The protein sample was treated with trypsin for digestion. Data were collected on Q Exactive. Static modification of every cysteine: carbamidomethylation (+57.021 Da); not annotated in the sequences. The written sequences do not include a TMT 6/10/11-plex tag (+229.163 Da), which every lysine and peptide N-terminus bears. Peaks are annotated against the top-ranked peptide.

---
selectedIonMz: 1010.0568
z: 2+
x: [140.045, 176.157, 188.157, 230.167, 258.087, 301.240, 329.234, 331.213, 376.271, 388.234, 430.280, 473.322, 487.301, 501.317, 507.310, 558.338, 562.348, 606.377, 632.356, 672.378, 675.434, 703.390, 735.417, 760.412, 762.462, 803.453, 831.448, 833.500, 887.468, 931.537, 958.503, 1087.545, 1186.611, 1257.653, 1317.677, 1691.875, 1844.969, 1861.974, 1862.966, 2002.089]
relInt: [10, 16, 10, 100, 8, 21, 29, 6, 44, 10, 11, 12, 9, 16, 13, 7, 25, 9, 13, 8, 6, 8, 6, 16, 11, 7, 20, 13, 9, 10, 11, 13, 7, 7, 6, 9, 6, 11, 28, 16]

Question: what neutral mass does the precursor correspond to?
The m/z less the proton mass (1.00728), all multiplied by 2, is 2018.099 Da.

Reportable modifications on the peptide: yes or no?
Nope.

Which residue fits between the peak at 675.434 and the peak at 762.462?
The spacing comes out at 87.028. That corresponds to serine (S), residue mass 87.032.

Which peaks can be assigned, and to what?
y1 +K at 376.271; y2 +W at 562.348; y3 +L at 675.434; y4 +S at 762.462; y5 +A at 833.500; b1 +V at 329.234; b2 +T at 430.280; b3 +G at 487.301; b4 +A at 558.338; b5 +N at 672.378; b7 +TN at 887.468; b8 +A at 958.503; b9 +E at 1087.545; b10 +V at 1186.611; b11 +A at 1257.653; a1 at 301.240; tag ion at 230.167

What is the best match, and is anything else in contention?
VTGANTNAEVASLWK (0.90)

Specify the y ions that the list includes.
y1, y2, y3, y4 and y5.